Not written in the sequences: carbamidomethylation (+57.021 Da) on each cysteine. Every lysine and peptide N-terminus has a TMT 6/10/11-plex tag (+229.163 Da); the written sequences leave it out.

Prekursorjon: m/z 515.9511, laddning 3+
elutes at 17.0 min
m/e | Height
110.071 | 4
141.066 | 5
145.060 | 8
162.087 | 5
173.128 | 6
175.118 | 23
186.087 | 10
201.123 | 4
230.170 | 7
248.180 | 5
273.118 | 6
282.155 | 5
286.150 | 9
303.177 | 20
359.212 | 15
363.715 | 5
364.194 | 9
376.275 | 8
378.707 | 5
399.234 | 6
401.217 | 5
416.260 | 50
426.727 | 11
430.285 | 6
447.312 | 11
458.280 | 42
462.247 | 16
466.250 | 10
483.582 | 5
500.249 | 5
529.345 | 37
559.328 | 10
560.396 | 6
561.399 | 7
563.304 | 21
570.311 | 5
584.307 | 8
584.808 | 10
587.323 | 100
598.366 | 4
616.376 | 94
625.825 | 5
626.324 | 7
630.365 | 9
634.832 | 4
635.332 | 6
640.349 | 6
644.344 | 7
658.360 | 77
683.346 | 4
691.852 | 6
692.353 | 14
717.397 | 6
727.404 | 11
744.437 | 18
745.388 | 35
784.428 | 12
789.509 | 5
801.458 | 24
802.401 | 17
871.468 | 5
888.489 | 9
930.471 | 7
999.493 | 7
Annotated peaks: y1 (175.118), y2 (303.177), y3 (416.260), y4 (529.345), y5 (616.376), y6 (744.437), y7 (801.458), y8 (888.489), b1 (359.212), b2 (458.280), b3 (587.323), b4 (658.360), b5 (745.388), b7 (930.471), y2-NH3 (286.150), y3-NH3 (399.234), y5-H2O (598.366), y6-NH3 (727.404), y6-H2O++ (363.715), y7-NH3 (784.428), y8-NH3 (871.468), b4-H2O (640.349), b8-H2O (999.493), a2 (430.285), a3 (559.328), a4 (630.365), a5 (717.397), int(SG) (145.060), int(SL-CO) (173.128), int(GQ) (186.087), int(SL) (201.123), int(SGQ) (273.118), whole tag (230.170)
Proposed peptide: EVEASGQSLLQR, probability 0.99
Formula: C62[13C]4H113N18[15N]O23
Calculated mass: 1544.8361 Da
Error: -3.0 ppm
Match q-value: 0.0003
From protein: RRM domain-containing protein (CTHT_0055330, G0SBZ4)
Position in protein: 151-162
Precursor neutral mass: 1544.831 Da
Stretches of unproven order: none

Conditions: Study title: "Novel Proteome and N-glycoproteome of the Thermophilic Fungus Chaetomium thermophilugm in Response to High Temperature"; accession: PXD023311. Taxon: Thermochaetoides thermophila. Sample details: strain: CGMCC 3.17990; material: mycelium; medium: CCM medium; time: 3 days growth; temperature: 30, 50 and 55 °C mixed in one TMT set; fraction: 11. Proteolysis: trypsin. The peptide ions were fragmented by HCD; the mass spectrometer was Q Exactive Plus.